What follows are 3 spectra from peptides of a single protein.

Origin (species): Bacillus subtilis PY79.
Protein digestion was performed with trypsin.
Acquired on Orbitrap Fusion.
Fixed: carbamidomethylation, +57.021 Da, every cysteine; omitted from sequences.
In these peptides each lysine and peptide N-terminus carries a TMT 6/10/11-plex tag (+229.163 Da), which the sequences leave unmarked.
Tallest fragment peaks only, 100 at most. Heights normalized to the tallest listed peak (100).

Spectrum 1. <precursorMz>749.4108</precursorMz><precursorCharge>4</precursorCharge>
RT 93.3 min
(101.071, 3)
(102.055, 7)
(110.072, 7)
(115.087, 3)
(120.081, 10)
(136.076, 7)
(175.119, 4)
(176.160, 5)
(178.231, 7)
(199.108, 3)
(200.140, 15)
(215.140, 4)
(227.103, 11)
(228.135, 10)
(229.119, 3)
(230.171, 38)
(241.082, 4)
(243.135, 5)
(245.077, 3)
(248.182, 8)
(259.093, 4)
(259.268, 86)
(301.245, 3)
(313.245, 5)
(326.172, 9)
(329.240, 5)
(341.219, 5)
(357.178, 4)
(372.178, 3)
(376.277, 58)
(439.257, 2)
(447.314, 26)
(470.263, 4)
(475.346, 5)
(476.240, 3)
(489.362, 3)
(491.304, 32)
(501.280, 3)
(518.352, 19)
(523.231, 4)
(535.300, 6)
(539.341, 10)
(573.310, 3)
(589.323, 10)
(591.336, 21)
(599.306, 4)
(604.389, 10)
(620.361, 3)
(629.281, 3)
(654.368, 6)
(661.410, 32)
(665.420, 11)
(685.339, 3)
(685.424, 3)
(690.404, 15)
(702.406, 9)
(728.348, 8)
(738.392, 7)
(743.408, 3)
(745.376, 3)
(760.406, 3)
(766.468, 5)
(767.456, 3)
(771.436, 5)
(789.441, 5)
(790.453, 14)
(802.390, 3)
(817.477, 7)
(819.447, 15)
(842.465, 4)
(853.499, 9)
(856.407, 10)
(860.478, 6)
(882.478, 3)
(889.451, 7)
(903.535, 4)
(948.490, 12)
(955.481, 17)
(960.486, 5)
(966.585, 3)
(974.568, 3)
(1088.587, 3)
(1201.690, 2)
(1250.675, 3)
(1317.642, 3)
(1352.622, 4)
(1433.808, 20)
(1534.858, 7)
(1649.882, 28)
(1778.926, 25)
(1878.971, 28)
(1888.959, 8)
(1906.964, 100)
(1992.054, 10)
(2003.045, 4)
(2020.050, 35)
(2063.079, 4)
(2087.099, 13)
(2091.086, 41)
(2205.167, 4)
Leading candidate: VFDVEEAGKTDEEIALEGIDK
Probability correct: 99%
Explained peaks: imm(E) = 102.055; imm(F) = 120.081; intact tag = 230.171; a1 = 301.245; b1 = 329.240; internal-EEI = 372.178; y1 = 376.277; y2 = 491.304; b3 = 591.336; y3 = 604.389; y4 = 661.410; b4 = 690.404; y5 = 790.453; b5 = 819.447; y6 = 903.535; b6 = 948.490; y7 = 974.568; y16++ = 1088.587; b9 = 1433.808; b10 = 1534.858; b11 = 1649.882; b12 = 1778.926; b14-H2O = 2003.045; b16 = 2205.167

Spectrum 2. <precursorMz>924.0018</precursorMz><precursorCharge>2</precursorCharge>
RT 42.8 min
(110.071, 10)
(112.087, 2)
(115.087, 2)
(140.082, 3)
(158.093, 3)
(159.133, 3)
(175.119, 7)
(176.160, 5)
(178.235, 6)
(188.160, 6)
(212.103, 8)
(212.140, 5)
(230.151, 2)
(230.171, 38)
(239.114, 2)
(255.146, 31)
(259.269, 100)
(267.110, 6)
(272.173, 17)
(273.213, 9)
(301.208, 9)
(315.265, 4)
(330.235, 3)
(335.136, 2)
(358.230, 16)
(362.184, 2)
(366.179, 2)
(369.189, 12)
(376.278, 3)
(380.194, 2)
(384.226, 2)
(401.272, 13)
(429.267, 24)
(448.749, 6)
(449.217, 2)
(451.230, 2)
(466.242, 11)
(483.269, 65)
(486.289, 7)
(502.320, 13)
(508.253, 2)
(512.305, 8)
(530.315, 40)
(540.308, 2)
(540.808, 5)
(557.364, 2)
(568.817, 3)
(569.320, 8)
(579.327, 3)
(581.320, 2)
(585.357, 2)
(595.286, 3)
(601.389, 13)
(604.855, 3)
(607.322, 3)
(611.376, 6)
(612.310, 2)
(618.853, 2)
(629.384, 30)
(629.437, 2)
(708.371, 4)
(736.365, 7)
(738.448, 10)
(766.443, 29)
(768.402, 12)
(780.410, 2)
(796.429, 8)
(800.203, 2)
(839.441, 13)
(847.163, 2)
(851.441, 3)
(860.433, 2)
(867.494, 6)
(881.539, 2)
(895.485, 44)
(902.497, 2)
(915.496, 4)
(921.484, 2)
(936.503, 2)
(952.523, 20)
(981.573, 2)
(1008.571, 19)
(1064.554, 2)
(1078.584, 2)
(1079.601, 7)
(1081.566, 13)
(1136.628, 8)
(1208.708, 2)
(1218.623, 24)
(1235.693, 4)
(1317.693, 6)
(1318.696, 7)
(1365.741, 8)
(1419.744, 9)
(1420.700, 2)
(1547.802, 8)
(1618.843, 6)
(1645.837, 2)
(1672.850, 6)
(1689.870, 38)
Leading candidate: AGATVHELAGVEPNPR
Probability correct: 99%
Explained peaks: imm(H) = 110.071; imm(R-NH3) = 112.087; y1-NH3 = 158.093; y1 = 175.119; internal-PN = 212.103; intact tag = 230.171; internal-HE-CO = 239.114; y2-NH3 = 255.146; internal-HE = 267.110; y2 = 272.173; a1 = 273.213; b1 = 301.208; a2 = 330.235; b2 = 358.230; internal-HEL-H2O = 362.184; internal-VHE = 366.179; y3-NH3 = 369.189; internal-HEL = 380.194; a3 = 401.272; b3 = 429.267; internal-HELA = 451.230; y4-NH3 = 466.242; y4 = 483.269; a4 = 502.320; b4-H2O = 512.305; b4 = 530.315; b9++ = 540.308; b10++ = 568.817; y5-NH3 = 595.286; a5 = 601.389; b5-H2O = 611.376; y5 = 612.310; b5 = 629.384; a6 = 738.448; b6 = 766.443; y7 = 768.402; y8 = 839.441; a7 = 867.494; b7 = 895.485; parent-NH3++ = 915.496; y9 = 952.523; b8 = 1008.571; b9 = 1079.601; y10 = 1081.566; b10 = 1136.628; y11 = 1218.623; b11 = 1235.693; y12 = 1317.693; y12 M+1 = 1318.696

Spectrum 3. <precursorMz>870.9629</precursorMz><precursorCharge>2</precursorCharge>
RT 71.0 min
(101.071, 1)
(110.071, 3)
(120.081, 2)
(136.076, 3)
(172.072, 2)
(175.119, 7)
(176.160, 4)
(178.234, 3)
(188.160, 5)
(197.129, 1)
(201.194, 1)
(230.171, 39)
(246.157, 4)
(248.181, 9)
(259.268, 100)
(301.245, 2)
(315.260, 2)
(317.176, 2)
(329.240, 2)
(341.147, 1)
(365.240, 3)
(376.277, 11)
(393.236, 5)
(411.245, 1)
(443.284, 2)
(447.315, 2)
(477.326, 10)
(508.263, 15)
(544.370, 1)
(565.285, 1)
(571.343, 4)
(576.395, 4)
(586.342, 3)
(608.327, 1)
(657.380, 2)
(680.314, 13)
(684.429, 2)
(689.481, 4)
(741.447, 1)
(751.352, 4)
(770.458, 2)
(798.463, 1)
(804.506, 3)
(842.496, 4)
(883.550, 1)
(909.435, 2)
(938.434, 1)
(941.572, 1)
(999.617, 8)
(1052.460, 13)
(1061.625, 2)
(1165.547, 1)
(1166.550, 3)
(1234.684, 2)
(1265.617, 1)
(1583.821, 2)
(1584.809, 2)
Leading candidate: YDGDAWDIVTK
Probability correct: 99%
Explained peaks: imm(Y) = 136.076; intact tag = 230.171; a1 = 365.240; y1 = 376.277; b1 = 393.236; y2 = 477.326; b2 = 508.263; b3 = 565.285; y3 = 576.395; b4 = 680.314; y4 = 689.481; b5 = 751.352; y5 = 804.506; b7 = 1052.460; y7 = 1061.625; b8 = 1165.547

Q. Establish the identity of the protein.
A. Probable NADH-dependent butanol dehydrogenase 1 (yugJ, O05239).

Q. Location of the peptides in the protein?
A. AGATVHELAGVEPNPR (58-73), YDGDAWDIVTK (113-123), VFDVEEAGKTDEEIALEGIDK (311-331).

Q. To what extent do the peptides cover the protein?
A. 48 of 387 residues covered (12%).